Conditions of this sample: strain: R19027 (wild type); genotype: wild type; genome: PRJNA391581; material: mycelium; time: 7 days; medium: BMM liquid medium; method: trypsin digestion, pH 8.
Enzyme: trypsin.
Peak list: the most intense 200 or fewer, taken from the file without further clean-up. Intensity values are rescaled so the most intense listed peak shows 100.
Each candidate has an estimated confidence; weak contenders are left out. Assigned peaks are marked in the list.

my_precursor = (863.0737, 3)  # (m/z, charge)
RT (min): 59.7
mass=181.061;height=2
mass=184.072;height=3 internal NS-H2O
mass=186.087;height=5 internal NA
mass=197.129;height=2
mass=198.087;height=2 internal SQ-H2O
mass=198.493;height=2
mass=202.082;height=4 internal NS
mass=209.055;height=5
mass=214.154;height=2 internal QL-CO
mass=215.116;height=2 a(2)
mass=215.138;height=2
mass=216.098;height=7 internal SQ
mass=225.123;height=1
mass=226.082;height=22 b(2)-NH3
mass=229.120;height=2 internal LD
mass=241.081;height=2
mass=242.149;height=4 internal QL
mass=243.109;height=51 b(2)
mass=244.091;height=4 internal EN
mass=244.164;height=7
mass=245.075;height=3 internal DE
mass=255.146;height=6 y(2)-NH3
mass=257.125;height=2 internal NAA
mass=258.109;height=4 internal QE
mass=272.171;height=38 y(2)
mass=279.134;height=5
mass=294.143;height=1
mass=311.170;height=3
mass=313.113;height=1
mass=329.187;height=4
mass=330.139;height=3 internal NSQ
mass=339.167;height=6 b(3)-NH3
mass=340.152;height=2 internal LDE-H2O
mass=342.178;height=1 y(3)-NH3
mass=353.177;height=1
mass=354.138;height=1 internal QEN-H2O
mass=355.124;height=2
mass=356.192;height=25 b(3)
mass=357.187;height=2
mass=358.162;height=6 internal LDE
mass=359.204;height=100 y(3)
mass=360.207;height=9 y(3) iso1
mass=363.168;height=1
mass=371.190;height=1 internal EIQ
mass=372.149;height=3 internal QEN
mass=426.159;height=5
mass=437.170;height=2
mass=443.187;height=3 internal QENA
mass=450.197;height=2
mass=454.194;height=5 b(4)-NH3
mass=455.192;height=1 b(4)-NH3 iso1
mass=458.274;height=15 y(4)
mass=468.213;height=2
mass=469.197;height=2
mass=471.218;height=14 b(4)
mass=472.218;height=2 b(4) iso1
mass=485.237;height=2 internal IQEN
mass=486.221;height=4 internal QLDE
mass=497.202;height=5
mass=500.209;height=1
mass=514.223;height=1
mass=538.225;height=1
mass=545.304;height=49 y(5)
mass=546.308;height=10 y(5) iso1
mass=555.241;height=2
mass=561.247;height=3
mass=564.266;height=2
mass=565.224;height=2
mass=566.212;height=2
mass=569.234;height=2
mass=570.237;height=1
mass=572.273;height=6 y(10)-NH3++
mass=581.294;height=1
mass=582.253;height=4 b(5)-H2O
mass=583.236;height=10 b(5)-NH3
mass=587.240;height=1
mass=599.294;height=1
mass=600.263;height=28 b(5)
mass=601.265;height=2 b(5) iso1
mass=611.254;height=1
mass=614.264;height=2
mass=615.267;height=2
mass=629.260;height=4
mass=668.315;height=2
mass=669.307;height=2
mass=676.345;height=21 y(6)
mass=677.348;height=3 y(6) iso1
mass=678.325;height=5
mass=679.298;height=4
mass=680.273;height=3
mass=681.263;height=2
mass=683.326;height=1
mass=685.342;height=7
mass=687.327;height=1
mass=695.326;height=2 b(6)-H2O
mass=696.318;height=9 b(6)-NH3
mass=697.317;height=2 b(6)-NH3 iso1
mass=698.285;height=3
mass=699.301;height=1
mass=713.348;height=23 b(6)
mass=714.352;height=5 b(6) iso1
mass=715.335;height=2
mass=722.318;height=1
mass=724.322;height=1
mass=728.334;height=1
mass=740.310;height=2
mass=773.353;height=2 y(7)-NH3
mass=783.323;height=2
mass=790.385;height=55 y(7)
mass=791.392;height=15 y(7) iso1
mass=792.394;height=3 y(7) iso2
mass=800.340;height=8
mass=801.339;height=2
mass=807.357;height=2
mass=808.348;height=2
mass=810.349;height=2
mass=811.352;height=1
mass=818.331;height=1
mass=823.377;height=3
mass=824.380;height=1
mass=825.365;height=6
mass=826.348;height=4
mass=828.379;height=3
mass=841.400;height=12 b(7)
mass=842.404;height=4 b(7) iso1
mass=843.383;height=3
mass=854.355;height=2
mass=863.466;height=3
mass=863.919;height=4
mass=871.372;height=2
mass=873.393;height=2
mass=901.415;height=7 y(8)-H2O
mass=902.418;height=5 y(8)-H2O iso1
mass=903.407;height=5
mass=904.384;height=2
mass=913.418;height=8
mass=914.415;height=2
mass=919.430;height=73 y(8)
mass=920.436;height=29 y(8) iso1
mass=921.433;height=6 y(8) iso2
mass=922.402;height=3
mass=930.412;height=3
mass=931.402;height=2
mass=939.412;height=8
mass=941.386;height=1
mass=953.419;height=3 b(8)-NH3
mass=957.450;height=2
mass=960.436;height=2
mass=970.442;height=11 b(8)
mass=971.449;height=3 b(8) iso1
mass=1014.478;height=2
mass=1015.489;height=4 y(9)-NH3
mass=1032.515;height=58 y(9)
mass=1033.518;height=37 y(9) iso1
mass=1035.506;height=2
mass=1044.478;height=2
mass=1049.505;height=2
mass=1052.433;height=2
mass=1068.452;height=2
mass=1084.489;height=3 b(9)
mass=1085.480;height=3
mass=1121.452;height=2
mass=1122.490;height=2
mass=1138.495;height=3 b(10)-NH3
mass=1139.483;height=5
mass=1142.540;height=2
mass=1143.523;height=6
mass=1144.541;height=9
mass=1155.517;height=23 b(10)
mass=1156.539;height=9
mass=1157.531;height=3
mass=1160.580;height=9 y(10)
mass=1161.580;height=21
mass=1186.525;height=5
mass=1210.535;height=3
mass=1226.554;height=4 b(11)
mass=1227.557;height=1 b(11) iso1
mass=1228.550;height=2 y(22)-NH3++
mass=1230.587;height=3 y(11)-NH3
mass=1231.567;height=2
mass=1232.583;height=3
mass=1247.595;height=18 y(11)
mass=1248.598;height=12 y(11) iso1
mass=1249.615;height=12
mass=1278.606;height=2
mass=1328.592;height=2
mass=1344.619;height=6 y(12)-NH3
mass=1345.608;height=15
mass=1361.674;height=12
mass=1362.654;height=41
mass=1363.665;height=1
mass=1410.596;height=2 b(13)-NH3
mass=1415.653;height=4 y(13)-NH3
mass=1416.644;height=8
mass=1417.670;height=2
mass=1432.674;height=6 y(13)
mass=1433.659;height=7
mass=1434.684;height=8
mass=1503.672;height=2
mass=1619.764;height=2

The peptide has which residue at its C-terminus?
R, that is, arginine.

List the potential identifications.
NQLDEIQENAANSQLENMSVSPR
ID confidence: 99%

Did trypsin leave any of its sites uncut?
The peptide contains none.

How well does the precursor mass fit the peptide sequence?
The m/z should be 863.0733 in theory, so the error is +0.5 ppm.

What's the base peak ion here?
That's y(3) at m/z 359.204, in other words the last 3 residues (SPR), charge 1+.

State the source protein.
Uncharacterized protein (SMACR_02856, A0A8S8ZPR3), residues 333 to 355.